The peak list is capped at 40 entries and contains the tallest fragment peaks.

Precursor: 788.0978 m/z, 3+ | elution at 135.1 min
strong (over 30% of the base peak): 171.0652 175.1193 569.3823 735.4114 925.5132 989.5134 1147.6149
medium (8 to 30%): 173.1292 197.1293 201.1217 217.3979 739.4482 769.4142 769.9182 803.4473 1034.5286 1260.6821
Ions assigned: 175.1193 y1 +R | 569.3823 y5 | 803.4473 y7 +SM(ox) | 989.5134 y9 +DA | 735.4114 b7 | 1034.5286 b10 +PSD | 1147.6149 b11 +I | 739.4482 y7-CH4SO | 925.5132 y9-CH4SO | 197.1293 VP internal
Best hit: GITNLHVPSDIIIDASM(ox)PVVVR (0.90)
PTMs: oxidation on M17; Calculated mass: 2361.2726 Da; Mass error: -0.4 ppm; Intensity explained: 69%; Bonds covered: 7 of 21; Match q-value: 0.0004; Source protein: Isocitrate dehydrogenase (NADP(+)) (IDH1, B8BR03); Residues: 264-285; Neutral mass: 2361.272 Da; Order not shown by the fragments: G1-V7, P8-D10, D14-A15, S16-M17, P18-V21

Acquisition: Conditions of this sample: organism: Thalassiosira pseudonana; strain: CCMP1335; material: whole cells; treatment: cobalt added (no zinc); time: log phase; medium: EDTA-buffered trace metal seawater medium. The peptides result from digestion with trypsin. Spectra were acquired on Q Exactive.